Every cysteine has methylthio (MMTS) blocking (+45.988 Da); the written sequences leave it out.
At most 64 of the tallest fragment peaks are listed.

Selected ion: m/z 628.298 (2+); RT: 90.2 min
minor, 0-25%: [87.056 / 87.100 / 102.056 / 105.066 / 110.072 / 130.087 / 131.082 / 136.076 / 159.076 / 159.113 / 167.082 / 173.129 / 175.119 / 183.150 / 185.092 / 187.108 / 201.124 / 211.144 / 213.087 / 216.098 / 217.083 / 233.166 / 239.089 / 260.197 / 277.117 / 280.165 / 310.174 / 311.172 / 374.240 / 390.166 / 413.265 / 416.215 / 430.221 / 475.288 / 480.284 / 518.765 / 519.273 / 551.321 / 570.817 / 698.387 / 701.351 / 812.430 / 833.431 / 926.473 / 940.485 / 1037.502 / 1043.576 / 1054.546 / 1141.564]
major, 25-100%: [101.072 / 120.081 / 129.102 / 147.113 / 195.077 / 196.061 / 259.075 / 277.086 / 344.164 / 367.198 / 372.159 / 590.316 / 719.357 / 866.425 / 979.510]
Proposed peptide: EM(ox)IFEDTNLK
How sure: confident
Mods: oxidation on M2
Calculated monoisotopic mass: 1254.5802 Da
Share of listed intensity explained: 51%
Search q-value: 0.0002
Protein's organism: Homo sapiens
Observed mass: 1254.581 Da
Order not fixed by the main ion series: E1-M2
Assigned peaks: 147.113 (y1); 260.197 (y2); 374.240 (y3); 475.288 (y4); 590.316 (y5); 719.357 (y6); 866.425 (y7); 979.510 (y8); 277.086 (b2); 390.166 (b3); 129.102 (y1-H2O); 130.087 (y1-NH3); 701.351 (y6-H2O); 213.087 (b2-CH4SO); 259.075 (b2-H2O); 372.159 (b3-H2O); 102.056 (a1); 216.098 (TN internal); 217.083 (DT internal); 277.117 (FE internal); 87.056 (N immonium); 120.081 (F immonium)
Probably co-isolated: LSQNNFALGYK, 2+, precursor 627.83. Ions: 201.124 (b2); 310.174 (y2); 367.198 (y3); 480.284 (y4); 551.321 (y5); 698.387 (y6); 812.430 (y7); 926.473 (y8); 1141.564 (y10)

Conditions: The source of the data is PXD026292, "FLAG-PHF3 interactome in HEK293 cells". Origin (species): Homo sapiens. The sample: strain: HEK293T; material: cells (anti-FLAG immunoprecipitate); treatment: empty vector control; time: 48 h after transfection; extract: glycine eluate, trypsin digest. The peptides come from proteins digested with trypsin. Fragmentation: HCD; instrument: Q Exactive.